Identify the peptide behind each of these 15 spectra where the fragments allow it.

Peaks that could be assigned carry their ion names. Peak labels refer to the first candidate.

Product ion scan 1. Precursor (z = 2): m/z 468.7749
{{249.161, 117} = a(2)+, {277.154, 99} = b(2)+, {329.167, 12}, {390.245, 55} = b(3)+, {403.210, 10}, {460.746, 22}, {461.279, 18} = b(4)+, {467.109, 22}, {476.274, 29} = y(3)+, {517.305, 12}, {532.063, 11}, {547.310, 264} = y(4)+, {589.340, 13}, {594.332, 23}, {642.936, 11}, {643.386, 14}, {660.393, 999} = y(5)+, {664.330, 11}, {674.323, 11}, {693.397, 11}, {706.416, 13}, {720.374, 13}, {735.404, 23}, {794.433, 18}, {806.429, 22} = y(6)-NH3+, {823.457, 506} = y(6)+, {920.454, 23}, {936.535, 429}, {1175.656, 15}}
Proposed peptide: IYLAK(+86.04)DK
Conf.: 0.80
Other candidates: IYLAKDK(+86.04) 0.10
The doubt is over which residue is modified.
Protein match: Eukaryotic translation initiation factor 3 subunit G (Eif3g, Q9Z1D1); Location: 268-274; Protein's organism: Mus musculus

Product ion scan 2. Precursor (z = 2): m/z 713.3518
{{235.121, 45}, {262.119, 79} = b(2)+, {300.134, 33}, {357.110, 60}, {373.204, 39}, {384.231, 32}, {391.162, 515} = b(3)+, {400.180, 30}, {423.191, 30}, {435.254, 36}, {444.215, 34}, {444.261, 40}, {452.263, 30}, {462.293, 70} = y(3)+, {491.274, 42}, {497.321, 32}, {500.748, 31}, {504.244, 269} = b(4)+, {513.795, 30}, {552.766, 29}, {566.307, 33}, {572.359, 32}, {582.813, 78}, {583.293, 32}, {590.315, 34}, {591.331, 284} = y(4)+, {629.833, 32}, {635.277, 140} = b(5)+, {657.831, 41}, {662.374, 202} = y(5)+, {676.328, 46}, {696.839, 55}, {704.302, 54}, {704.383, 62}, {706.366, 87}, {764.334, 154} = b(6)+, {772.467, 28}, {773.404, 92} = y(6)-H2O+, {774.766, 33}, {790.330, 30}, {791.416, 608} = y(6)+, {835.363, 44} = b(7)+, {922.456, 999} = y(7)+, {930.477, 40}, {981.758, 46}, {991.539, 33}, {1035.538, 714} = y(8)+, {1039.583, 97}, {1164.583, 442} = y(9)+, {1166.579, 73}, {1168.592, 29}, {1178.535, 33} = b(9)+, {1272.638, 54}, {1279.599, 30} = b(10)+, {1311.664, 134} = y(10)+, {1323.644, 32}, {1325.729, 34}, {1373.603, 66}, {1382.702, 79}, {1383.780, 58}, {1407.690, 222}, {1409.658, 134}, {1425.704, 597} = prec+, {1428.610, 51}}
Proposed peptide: NFELMEAEK(+86.04)TK
Conf.: 0.85
Other candidates: -
Mass error: +2.3 ppm; Cleavages seen: 10 of 10; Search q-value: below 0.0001; Protein match: Erlin-1 (Erlin1, Q91X78); Location: 184-194; Protein's organism: Mus musculus; Order not shown by the fragments: none

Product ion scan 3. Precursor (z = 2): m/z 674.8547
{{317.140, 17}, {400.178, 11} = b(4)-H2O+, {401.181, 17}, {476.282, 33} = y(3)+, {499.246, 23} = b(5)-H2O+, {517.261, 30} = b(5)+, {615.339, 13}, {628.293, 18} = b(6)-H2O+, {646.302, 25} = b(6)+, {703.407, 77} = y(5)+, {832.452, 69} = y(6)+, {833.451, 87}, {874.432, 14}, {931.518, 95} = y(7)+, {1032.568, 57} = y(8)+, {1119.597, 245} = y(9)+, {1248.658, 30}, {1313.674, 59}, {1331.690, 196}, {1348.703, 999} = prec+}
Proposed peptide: TQSTVENLSK(+86.04)R
Conf.: 0.90
Other candidates: -
Mass error: -3.4 ppm; Cleavages seen: 6 of 10; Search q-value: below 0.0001; Protein match: Glycerol kinase (Gk, Q64516); Location: 119-129; Protein's organism: Mus musculus; Order not shown by the fragments: T1-Q2, N7-L8, S9-R11

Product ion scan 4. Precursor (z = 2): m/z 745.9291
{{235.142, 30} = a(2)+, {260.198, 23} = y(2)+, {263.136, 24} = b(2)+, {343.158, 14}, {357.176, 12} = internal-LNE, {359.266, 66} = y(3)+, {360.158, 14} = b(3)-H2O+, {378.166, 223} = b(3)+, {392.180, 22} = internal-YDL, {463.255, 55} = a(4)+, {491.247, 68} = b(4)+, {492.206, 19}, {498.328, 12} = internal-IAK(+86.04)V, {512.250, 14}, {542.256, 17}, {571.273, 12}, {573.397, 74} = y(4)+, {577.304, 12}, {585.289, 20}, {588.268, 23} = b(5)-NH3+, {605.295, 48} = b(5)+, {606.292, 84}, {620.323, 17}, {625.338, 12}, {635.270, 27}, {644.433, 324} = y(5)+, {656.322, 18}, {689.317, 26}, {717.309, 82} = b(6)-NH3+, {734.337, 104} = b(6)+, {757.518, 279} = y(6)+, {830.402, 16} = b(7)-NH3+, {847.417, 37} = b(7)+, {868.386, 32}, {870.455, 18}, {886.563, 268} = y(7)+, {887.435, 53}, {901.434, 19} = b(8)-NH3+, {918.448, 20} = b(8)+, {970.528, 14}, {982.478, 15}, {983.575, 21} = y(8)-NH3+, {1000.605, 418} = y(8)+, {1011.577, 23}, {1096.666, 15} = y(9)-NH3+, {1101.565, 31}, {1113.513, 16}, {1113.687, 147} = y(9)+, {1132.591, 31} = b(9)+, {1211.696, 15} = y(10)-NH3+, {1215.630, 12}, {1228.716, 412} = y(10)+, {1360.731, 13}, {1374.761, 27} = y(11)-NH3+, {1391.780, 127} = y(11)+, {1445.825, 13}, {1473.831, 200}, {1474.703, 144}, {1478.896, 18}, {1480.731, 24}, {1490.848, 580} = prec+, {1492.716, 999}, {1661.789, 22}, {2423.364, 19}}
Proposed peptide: VYDLNEIAK(+86.04)VIK
Conf.: 0.90
Other candidates: -
Mass error: +3.0 ppm; Cleavages seen: 10 of 11; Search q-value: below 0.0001; Order not shown by the fragments: I11-K12

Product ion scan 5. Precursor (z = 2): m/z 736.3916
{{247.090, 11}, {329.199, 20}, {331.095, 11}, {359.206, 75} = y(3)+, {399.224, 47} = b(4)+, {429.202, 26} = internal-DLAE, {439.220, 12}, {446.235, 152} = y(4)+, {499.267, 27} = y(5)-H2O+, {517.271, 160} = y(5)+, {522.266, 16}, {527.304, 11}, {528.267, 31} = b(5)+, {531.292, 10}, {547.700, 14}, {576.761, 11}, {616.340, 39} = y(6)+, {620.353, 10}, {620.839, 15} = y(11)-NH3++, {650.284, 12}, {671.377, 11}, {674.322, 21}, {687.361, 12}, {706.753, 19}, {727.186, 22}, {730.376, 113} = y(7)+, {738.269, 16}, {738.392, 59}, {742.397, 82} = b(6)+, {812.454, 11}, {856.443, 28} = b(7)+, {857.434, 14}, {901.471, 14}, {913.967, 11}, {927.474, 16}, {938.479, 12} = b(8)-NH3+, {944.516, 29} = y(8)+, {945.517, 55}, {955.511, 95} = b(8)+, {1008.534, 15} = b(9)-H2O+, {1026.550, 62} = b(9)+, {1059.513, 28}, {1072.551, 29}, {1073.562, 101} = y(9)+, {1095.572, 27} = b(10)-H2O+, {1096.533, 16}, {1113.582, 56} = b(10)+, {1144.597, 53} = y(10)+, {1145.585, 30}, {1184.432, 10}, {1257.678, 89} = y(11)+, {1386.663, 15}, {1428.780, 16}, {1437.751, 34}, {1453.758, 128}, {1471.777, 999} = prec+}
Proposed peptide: VDLAEK(+86.04)NVASPSR
Conf.: 0.90
Other candidates: -
Mass error: +0.6 ppm; Cleavages seen: 9 of 12; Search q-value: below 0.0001; Order not shown by the fragments: V1-D2, P11-R13

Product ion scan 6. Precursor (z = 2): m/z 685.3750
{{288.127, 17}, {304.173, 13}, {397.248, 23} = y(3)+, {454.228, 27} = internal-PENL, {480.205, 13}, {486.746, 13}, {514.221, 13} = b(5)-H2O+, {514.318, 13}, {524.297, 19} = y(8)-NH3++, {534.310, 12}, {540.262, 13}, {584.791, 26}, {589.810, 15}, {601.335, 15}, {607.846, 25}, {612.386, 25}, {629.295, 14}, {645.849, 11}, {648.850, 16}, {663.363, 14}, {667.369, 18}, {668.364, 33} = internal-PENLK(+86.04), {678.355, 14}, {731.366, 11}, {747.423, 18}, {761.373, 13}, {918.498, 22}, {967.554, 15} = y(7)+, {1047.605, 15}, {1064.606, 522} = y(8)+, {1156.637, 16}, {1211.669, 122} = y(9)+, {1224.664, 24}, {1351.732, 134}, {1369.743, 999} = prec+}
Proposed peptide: GTFPENLK(+86.04)HLK
Conf.: 0.30
Other candidates: GTFPENLKHLK(+86.04) 0.05
The doubt is over which residue is modified.

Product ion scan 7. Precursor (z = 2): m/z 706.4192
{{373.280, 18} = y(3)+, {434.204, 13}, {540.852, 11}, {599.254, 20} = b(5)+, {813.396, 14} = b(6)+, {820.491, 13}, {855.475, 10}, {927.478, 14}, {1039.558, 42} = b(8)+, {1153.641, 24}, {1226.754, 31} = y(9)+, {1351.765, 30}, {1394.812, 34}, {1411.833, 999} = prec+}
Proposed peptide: ANFEHK(+86.04)LLILK
Conf.: 0.40
Other candidates: -

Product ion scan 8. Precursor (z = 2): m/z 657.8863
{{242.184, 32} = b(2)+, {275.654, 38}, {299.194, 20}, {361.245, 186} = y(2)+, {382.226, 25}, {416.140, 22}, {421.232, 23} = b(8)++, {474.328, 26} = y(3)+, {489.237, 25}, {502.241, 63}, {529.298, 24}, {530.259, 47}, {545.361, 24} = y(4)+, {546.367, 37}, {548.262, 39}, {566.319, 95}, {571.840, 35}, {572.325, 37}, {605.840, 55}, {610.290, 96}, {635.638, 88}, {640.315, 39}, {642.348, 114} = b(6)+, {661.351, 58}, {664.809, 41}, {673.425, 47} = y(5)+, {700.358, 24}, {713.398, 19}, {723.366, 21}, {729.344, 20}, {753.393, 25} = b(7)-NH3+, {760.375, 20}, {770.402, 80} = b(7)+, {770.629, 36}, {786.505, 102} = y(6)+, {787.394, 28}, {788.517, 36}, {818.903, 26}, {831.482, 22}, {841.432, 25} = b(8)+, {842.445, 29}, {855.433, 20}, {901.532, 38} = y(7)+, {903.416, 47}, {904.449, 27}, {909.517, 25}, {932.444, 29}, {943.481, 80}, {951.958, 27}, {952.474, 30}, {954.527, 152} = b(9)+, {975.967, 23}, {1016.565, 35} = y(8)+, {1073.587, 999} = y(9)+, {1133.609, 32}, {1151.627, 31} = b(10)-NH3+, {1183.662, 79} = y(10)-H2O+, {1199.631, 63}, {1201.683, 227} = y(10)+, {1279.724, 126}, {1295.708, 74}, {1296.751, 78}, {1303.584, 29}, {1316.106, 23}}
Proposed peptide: LKGDDLQAIK(+86.04)K
Conf.: 0.85
Other candidates: -
Mass error: +2.0 ppm; Cleavages seen: 9 of 10; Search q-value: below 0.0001; Protein match: Heterogeneous nuclear ribonucleoproteins C1/C2 (Hnrnpc, Q9Z204); Location: 189-199; Protein's organism: Mus musculus; Order not shown by the fragments: K10-K11

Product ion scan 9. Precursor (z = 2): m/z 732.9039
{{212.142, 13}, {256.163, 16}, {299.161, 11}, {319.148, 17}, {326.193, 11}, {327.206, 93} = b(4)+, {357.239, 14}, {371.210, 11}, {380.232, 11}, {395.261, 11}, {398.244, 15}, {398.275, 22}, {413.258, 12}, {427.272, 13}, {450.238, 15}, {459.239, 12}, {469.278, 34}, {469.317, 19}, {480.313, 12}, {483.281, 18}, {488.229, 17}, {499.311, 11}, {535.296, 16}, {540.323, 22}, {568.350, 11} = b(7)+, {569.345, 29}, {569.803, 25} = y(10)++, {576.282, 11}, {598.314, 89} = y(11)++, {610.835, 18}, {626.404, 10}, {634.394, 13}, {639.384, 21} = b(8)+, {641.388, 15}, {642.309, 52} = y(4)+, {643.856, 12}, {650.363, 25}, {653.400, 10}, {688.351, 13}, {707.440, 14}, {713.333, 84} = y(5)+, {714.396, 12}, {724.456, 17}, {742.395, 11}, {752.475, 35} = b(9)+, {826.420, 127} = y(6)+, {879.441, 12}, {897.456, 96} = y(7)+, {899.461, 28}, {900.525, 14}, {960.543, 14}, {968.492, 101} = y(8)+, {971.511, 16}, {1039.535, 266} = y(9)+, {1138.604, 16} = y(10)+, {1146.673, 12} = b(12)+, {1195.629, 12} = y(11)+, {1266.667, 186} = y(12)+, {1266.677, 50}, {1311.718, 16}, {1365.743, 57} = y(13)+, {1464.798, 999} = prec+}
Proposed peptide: VVAGVAAALAHK(+58.01)YH
Conf.: 0.70
Other candidates: -

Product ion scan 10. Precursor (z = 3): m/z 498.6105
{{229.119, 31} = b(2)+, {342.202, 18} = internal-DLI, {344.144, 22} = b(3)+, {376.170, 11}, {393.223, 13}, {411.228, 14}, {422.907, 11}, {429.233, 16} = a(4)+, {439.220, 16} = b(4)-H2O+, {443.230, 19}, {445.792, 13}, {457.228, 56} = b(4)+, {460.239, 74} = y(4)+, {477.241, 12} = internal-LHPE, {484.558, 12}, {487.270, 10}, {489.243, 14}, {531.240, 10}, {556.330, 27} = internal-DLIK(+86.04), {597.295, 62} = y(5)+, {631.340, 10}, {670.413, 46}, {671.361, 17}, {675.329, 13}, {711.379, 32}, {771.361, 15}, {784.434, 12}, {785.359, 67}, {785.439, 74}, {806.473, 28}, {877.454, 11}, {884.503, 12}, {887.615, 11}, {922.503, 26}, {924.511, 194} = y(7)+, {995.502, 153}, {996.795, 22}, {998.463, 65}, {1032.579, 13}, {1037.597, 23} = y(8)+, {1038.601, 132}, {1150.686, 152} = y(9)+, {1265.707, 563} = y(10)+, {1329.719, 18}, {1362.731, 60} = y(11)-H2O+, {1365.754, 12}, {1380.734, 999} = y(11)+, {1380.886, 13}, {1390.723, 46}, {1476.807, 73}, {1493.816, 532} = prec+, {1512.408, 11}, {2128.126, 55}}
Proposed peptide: IDDLIK(+86.04)LHPESK
Conf.: 0.90
Other candidates: -
Mass error: -2.7 ppm; Cleavages seen: 7 of 11; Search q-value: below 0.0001; Protein match: T-complex protein 1 subunit alpha (Tcp1, P11983); Location: 527-538; Protein's organism: Mus musculus; Order not shown by the fragments: K6-L7, P9-K12

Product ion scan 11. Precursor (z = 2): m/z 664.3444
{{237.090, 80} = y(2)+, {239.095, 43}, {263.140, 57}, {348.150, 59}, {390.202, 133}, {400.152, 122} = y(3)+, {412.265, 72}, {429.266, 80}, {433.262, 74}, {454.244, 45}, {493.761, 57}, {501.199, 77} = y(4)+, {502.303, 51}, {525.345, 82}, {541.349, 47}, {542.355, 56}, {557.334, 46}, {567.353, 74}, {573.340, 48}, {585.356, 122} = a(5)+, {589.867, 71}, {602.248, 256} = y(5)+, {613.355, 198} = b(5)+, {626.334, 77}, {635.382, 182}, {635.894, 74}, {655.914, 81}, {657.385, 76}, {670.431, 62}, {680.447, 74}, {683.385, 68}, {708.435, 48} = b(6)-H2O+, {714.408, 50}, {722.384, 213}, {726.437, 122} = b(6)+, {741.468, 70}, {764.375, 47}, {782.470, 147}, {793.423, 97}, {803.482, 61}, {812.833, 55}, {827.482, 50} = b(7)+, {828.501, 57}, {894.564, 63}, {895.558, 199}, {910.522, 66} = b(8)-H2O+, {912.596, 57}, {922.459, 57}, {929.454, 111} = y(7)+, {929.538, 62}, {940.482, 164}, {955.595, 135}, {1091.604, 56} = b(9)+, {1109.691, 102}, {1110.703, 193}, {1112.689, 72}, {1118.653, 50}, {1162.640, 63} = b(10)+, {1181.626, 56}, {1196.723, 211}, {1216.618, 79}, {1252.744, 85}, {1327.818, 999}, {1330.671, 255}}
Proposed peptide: GLVEK(+86.04)LTTYAM(+15.99)
Conf.: 0.90
Other candidates: -
Mass error: +0.1 ppm; Cleavages seen: 7 of 10; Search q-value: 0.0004; Protein match: Trifunctional enzyme subunit alpha, mitochondrial (Hadha, Q8BMS1); Location: 263-273; Protein's organism: Mus musculus; Order not shown by the fragments: G1-E4

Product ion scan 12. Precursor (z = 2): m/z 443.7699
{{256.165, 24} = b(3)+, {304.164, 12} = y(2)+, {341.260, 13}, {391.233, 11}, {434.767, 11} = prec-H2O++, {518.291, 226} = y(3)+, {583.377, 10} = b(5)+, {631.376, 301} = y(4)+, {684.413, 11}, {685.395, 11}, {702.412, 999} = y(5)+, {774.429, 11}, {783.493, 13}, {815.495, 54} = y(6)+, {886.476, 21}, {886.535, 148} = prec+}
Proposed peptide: ALAIK(+86.04)ER
Conf.: 0.90
Other candidates: -
Mass error: -3.5 ppm; Cleavages seen: 5 of 6; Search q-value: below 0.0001; Protein match: Neprilysin (Mme, Q61391); Location: 473-479; Protein's organism: Mus musculus; Order not shown by the fragments: E6-R7

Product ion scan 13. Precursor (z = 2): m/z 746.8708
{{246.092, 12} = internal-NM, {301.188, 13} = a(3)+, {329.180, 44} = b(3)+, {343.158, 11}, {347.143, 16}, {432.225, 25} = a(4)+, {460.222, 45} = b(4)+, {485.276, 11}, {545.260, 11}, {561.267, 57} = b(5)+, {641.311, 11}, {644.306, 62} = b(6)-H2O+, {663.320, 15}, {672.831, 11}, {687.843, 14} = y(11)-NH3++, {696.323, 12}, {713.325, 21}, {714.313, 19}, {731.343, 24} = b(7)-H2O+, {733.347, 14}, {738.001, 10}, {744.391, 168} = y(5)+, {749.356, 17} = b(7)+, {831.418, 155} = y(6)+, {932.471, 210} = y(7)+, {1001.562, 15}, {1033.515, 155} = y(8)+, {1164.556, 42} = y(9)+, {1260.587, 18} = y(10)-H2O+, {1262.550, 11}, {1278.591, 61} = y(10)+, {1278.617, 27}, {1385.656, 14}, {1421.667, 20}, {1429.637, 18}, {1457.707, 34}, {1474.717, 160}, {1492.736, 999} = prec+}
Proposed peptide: TLNMTTSPEEK(+86.04)R
Conf.: 0.90
Other candidates: -
Mass error: +2.1 ppm; Cleavages seen: 6 of 11; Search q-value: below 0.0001; Protein match: GMP synthase [glutamine-hydrolyzing] (Gmps, Q3THK7); Location: 326-337; Protein's organism: Mus musculus; Order not shown by the fragments: T1-L2, P8-R12

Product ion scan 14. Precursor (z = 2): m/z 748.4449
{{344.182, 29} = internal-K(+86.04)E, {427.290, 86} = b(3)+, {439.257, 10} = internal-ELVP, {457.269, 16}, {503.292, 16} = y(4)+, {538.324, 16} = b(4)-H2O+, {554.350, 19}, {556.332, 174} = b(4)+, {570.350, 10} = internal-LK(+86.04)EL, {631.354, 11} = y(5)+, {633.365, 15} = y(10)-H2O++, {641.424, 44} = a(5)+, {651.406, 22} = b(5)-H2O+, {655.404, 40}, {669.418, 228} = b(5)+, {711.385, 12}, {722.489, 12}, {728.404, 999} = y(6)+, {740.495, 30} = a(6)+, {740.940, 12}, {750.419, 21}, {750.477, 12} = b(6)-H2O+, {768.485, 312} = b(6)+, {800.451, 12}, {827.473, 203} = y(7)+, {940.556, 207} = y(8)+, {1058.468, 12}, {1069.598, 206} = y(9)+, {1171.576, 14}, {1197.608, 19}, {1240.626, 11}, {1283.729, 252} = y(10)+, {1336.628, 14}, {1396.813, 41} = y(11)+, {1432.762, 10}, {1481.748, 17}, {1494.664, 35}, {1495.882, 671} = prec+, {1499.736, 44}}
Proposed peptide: VLK(+86.04)ELVPQNLTR
Conf.: 0.90
Other candidates: -
Mass error: -1.2 ppm; Cleavages seen: 8 of 11; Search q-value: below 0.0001; Protein match: Unconventional myosin-VIIb (Myo7b, Q99MZ6); Location: 1953-1964; Protein's organism: Mus musculus; Order not shown by the fragments: N9-R12

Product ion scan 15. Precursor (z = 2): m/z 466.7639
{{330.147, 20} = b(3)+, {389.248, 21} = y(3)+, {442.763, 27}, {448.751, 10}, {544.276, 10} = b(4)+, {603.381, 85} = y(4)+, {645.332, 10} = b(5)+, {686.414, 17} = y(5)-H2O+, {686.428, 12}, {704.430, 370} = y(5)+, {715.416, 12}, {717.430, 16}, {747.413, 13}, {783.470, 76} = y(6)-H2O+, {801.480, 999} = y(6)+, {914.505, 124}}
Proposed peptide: MPTK(+86.04)TLR
Conf.: 0.90
Other candidates: -
Mass error: -3.0 ppm; Cleavages seen: 5 of 6; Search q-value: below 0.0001; Protein match: Small ribosomal subunit protein uS10 (Rps20, P60867); Location: 56-62; Protein's organism: Mus musculus; Order not shown by the fragments: L6-R7

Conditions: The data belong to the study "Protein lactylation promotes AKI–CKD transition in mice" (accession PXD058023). The sample was taken from Mus musculus. Enzyme: trypsin. MS/MS acquired on timsTOF Pro. These are deconvoluted peaks, so an ion of higher charge, the precursor included, can appear at its 1+ m/z.